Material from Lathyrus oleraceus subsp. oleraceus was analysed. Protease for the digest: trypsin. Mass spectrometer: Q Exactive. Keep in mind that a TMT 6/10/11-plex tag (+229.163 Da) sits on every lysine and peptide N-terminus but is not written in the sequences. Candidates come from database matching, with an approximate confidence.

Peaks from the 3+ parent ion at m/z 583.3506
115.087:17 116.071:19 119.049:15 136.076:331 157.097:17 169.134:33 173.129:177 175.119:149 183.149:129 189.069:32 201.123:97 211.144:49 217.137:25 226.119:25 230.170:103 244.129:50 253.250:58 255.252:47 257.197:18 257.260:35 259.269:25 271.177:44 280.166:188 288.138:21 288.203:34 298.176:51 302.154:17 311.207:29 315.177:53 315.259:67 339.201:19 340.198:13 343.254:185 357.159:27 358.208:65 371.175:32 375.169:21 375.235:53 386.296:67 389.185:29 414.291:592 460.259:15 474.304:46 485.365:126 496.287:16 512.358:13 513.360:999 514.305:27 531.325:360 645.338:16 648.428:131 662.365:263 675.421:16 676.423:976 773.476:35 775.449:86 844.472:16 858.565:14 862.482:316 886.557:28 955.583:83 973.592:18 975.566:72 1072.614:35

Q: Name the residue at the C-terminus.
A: R, arginine.

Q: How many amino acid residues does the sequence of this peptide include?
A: The peptide is 14 residues long.

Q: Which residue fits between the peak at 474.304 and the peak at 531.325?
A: The spacing comes out at 57.021. That corresponds to glycine (G), residue mass 57.021.

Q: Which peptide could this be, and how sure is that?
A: LAVYPLSLMGVSIR [99%]

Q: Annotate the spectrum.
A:
  136.08 Imm-Y
  157.10 internal GV
  173.13 internal LS-28
  175.12 y1
  183.15 internal PL-28
  189.07 internal MG
  201.12 internal LS
  211.14 internal PL
  226.12 internal GVS-18
  230.17 tag ion
  244.13 internal GVS
  271.18 y2-17
  280.17 internal PLS-18
  288.14 internal MGV
  288.20 y2
  298.18 internal PLS
  302.15 internal LMG
  315.26 a1
  343.25 b1
  358.21 y3-17
  375.17 internal MGVS
  375.24 y3
  386.30 a2
  389.19 internal SLMG
  414.29 b2
  474.30 y4
  485.37 a3
  513.36 b3
  531.33 y5
  645.34 y6-17
  648.43 a4
  662.37 y6
  676.42 b4
  773.48 b5
  775.45 y7
  844.47 y8-18
  858.57 a6
  862.48 y8
  886.56 b6
  955.58 b7-18
  973.59 b7
  975.57 y9
  1072.61 y10